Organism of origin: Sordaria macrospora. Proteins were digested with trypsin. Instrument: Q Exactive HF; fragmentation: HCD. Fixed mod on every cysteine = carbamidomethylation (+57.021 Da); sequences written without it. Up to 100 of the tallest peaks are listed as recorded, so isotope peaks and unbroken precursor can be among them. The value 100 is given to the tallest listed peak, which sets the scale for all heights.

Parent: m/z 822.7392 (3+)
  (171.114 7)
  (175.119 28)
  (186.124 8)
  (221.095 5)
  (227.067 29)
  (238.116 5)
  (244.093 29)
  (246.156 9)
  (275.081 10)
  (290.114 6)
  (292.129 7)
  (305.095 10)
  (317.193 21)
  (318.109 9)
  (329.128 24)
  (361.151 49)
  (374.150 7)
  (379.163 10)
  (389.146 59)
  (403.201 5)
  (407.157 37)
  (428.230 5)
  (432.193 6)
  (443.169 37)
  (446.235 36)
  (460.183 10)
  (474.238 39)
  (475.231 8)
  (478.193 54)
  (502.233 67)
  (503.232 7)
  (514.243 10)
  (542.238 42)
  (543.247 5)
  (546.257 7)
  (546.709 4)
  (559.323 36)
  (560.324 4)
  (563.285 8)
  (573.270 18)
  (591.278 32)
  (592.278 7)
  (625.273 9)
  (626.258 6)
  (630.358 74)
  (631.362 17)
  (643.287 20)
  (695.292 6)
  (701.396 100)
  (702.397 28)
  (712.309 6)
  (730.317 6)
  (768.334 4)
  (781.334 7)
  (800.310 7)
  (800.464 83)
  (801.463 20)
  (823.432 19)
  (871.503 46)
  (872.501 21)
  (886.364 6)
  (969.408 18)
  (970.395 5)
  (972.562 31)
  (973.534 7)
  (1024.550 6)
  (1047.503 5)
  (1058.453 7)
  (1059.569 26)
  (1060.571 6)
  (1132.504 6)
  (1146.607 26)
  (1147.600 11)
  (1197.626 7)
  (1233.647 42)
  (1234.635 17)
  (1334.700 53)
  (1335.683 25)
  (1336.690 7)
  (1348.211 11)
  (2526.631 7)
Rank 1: AN(deam)GYAIPACNVTSSSTAVAALEAAR
Probability correct: 90%
Theoretical neutral mass: 2465.1857 Da
Mass error: +4.1 ppm
Matched intensity: 70%
Observed mass: 2465.196 Da
Stretches of unproven order: A1-G3, P7-V11, S15-T16
Interpreted peaks: y1 (175.119) | y2 (246.156) | y3 (317.193) | y4 (446.235) | y5 (559.323) | y6 (630.358) | y7 (701.396) | y8 (800.464) | y9 (871.503) | y11 (1059.569) | y12 (1146.607) | y13 (1233.647) | y14 (1334.700) | b3 (244.093) | b4 (407.157) | b5 (478.193) | b6 (591.278) | b11 (1132.504) | y4-H2O (428.230) | b3-NH3 (227.067) | b4-H2O (389.146) | b5-H2O (460.183) | b6-H2O (573.270) | a4 (379.163) | a6 (563.285) | internal AV (171.114) | internal GY (221.095) | internal CN (275.081) | internal GYA (292.129) | internal PAC (329.128) | internal CNV (374.150) | internal PACN (443.169) | internal PACNV (542.238) | internal PACNVT (643.287) | y5 isotope (560.324) | b6 isotope (592.278) | y6 isotope (631.362) | y7 isotope (702.397) | y8 isotope (801.463) | y9 isotope (872.501) | y11 isotope (1060.571)